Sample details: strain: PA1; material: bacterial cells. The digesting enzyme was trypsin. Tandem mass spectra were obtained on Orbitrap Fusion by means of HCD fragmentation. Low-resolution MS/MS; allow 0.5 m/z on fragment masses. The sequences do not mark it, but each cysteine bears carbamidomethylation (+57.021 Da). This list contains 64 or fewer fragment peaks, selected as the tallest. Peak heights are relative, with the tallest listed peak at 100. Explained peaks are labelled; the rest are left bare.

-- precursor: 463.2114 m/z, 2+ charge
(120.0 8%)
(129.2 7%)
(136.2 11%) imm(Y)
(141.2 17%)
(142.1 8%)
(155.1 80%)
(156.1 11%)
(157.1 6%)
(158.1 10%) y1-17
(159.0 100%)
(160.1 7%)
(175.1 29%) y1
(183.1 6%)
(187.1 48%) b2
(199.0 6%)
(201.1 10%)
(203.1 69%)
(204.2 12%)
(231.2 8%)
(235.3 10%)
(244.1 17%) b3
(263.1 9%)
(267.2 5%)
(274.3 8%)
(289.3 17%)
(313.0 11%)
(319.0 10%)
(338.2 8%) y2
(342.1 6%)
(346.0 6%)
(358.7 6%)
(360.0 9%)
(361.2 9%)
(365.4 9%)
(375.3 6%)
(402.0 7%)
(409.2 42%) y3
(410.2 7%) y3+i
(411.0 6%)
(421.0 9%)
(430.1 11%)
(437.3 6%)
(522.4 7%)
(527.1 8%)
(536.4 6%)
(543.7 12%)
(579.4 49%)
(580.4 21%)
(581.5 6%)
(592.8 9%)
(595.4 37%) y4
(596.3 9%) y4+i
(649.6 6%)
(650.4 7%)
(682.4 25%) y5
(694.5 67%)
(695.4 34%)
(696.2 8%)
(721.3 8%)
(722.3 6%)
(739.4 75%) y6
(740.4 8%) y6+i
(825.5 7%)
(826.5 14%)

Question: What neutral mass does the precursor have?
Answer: Using (m/z − 1.00728) × 2, the mass is 924.408 Da.

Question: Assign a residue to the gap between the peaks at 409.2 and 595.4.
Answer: Subtraction gives 186.2, which matches the residue mass of tryptophan (W) (186.1).

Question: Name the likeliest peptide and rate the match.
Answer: DAGSWAYR, secure, 99%

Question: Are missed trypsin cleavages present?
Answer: There are none.

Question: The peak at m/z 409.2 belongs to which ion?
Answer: m/z 409.2 is identified as y3, representing the last 3 residues (AYR), charge 1+.

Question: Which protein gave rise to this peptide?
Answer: Tetratricopeptide repeat protein (KEC54_11290, A0AAX3WKN8), residues 237 to 244 (other genes whose proteins hold it: 2).

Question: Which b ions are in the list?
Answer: b2 and b3.